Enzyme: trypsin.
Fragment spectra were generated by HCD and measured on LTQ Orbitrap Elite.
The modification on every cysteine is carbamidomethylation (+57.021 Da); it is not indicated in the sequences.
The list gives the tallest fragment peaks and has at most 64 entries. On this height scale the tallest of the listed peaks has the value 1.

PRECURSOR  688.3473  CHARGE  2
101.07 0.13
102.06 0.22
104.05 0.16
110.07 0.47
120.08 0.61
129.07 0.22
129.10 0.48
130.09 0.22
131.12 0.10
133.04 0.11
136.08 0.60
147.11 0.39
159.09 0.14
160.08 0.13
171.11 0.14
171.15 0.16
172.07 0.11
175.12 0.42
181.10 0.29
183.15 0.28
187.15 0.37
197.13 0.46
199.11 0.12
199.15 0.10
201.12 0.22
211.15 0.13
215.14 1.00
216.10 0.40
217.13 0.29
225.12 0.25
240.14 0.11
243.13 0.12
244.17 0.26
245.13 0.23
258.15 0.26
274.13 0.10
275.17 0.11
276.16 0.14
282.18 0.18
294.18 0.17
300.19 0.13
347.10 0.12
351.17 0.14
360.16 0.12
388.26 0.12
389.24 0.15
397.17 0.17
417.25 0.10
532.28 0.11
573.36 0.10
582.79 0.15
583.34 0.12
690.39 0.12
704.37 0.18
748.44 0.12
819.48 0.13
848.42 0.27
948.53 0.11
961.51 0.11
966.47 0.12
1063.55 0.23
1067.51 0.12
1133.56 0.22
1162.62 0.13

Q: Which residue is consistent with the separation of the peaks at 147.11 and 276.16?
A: The residue matching the gap of 129.05 is glutamate (E), residue mass 129.04.

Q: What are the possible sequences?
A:
1. EIGDLCDALLEK	firm

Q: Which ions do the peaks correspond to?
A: 102.06 is a1, 129.10 is y1-H2O, 130.09 is y1-NH3, 133.04 is immonium C(cam), 147.11 is y1, 215.14 is a2, 225.12 is b2-H2O, 243.13 is b2, 258.15 is y2-H2O, 276.16 is y2, 347.10 is internal CDA, 389.24 is y3, 397.17 is b4-H2O, 573.36 is y5, 848.42 is y7, 961.51 is y8, 1133.56 is y10

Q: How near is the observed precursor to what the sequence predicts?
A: By calculation the m/z is 688.3423, which means an error of +7.2 ppm.

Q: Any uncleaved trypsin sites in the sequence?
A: No missed cleavages.